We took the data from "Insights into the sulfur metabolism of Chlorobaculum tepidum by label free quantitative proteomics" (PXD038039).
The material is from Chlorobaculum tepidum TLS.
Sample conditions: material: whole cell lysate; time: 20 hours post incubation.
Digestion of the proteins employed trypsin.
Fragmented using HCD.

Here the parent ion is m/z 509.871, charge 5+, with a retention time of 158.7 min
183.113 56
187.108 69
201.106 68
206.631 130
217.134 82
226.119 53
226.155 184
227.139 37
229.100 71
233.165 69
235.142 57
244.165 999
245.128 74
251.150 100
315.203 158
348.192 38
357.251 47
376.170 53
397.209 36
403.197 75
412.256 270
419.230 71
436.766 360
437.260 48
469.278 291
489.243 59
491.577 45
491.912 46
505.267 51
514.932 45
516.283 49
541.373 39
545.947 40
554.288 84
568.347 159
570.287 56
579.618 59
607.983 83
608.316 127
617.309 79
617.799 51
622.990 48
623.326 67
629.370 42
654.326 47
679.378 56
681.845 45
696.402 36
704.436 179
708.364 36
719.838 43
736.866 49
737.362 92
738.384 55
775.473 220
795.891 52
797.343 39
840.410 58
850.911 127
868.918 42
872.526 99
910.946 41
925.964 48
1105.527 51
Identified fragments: 244.17 (y2 +PK) | 315.20 (y3 +A) | 412.26 (y4 +P) | 206.63 (y4++) | 469.28 (y5 +G) | 235.14 (y5++) | 568.35 (y6 +V) | 696.40 (y7 +Q) | 187.11 (b2 +SV) | 840.41 (b7) | 489.24 (b8++ +H) | 1105.53 (b9 +Q) | 868.92 (b14++) | 579.62 (b14+++) | 226.16 (y2-H2O) | 227.14 (y2-NH3) | 679.38 (y7-NH3) | 201.11 (int PM-CO) | 226.12 (int GPA) | 229.10 (int PM) | 251.15 (int LH) | 376.17 (int PMF) | 617.31 (int PMFLQ)
Call: SVLHHEHHQQKPMFLQVGPAPK (confidence 99%)
PTMs: none
Chemical formula: C115H177N35O29S
Share of listed intensity explained: 51%
Cleavages seen: 11 of 21
Organism: Chlorobaculum tepidum
Precursor neutral mass: 2544.319 Da
Stretches of unproven order: S1-V2, L3-H7, Q10-F14, P21-K22